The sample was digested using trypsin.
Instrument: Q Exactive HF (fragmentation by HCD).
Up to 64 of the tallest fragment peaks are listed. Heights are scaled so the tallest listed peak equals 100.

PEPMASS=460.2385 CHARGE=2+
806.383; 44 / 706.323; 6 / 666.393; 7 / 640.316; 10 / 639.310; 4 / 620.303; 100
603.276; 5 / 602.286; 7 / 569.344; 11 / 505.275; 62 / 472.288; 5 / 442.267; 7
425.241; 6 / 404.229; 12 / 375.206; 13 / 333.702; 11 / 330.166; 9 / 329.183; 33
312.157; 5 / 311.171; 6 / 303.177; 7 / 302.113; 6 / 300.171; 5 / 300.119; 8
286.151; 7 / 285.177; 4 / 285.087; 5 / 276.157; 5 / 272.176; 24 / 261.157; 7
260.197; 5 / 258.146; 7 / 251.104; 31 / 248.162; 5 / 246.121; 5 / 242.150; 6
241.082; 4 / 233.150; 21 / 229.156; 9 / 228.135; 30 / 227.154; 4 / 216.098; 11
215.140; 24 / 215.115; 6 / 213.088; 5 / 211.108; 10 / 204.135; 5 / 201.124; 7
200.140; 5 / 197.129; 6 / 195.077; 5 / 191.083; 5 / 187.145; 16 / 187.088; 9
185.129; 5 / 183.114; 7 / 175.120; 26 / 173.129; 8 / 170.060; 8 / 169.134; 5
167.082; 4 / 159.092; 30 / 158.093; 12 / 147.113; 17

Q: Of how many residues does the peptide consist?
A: The peptide has 8 residues.

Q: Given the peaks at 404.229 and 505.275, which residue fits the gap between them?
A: The gap amounts to 101.046; the matching residue is threonine (T) at residue mass 101.048.

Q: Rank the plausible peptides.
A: {"IWDTTAGR": 0.90}

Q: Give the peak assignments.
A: y1-NH3 = 158.09 | imm(W) = 159.09 | y1 = 175.12 | y2-NH3 = 215.12 | a2 = 272.18 | y3-NH3 = 286.15 | b2 = 300.17 | internal-WD = 302.11 | y3 = 303.18 | y4 = 404.23 | y5 = 505.28 | y6-H2O = 602.29 | y6-NH3 = 603.28 | y6 = 620.30 | y7 = 806.38

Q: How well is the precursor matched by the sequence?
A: Theoretical m/z 460.2352; mass error +7.1 ppm.

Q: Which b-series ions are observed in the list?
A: b2.